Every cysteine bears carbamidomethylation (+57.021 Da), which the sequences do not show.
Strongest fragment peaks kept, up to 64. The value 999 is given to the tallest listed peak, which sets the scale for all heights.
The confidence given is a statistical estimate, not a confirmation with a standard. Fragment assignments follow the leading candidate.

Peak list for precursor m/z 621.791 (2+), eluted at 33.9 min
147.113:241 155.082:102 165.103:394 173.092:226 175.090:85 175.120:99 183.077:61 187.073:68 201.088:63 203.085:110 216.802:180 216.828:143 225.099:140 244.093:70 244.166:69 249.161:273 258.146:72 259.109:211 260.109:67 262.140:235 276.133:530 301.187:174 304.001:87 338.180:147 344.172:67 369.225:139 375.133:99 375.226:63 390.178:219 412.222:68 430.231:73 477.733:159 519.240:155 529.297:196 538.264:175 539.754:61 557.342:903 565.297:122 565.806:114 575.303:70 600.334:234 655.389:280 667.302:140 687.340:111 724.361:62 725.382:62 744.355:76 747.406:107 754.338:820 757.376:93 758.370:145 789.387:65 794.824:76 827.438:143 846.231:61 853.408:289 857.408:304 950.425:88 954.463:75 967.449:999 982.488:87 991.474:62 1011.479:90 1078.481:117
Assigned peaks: 175.120 y1 +R, 338.180 y2 +Y, 538.264 y4 +AE, 667.302 y5 +E, 754.338 y6 +S, 853.408 y7 +V, 967.449 y8 +N, 276.133 b2 +FQ, 390.178 b3 +N, 950.425 y8-17, 1078.481 y9-17, 259.109 b2-17
Best match: FQNVSEAEYR
Confidence in the match: almost certain, 99%
Mods: none | Elemental formula: C54H79N15O19 | Theoretical neutral mass: 1241.5677 Da | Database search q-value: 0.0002 | Protein's organism: Bos taurus | Residues the ladder does not order: F1-Q2, A7-E8

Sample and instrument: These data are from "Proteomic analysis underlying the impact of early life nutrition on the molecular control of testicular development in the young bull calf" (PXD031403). Sample: Bos taurus. Experimental condition: material: testes parenchyma. Protease: trypsin. The peptide ions were fragmented by HCD; the mass spectrometer was Q Exactive.